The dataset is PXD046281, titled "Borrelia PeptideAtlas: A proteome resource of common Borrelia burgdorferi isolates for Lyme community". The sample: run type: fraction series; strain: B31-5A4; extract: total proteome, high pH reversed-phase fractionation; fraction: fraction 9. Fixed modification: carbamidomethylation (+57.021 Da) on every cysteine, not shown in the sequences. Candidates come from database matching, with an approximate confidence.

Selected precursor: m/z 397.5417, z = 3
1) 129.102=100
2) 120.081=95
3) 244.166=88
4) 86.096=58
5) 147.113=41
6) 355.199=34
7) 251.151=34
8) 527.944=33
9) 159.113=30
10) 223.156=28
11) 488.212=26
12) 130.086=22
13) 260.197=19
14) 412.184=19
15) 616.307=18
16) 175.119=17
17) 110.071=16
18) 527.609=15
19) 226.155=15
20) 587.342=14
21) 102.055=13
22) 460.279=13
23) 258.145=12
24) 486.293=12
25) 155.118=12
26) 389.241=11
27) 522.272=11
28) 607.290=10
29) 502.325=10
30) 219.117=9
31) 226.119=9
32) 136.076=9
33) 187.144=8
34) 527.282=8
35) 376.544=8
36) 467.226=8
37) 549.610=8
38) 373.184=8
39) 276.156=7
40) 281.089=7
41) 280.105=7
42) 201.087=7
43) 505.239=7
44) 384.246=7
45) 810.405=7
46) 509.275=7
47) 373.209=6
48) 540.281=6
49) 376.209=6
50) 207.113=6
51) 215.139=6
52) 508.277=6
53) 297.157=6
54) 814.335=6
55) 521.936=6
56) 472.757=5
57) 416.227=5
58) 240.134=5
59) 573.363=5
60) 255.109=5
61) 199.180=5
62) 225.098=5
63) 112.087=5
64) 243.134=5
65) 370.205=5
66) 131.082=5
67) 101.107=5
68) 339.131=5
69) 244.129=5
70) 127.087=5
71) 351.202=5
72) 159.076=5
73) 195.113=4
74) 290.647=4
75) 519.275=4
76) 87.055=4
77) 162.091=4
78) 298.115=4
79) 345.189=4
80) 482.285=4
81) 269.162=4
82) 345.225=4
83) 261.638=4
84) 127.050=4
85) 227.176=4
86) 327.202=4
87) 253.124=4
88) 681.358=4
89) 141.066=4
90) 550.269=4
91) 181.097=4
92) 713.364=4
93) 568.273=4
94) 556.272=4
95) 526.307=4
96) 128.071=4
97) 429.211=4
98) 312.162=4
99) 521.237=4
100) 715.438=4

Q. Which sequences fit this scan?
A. {"M(ox)VNDKTLEPK": 0.99}

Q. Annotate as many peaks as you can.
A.
mz,ion
147.113,y1
244.166,y2
373.209,y3
486.293,y4
587.342,y5
715.438,y6
472.757,y8++
129.102,y1-H2O
130.086,y1-NH3
226.155,y2-H2O
355.199,y3-H2O
297.157,b3-CH4SO
412.184,b4-CH4SO
540.281,b5-CH4SO
219.117,a2
376.209,parent-CH4SO+++
86.096,Imm-L/I
87.055,Imm-N
101.107,Imm-K
102.055,Imm-E
376.544,parent-CH4SO+++ isotope

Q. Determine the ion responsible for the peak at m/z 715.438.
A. The signal at m/z 715.438 is annotated y6: the last 6 residues (KTLEPK), charge 1+.

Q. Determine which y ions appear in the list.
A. y1, y2, y3, y4, y5, y6 and y8.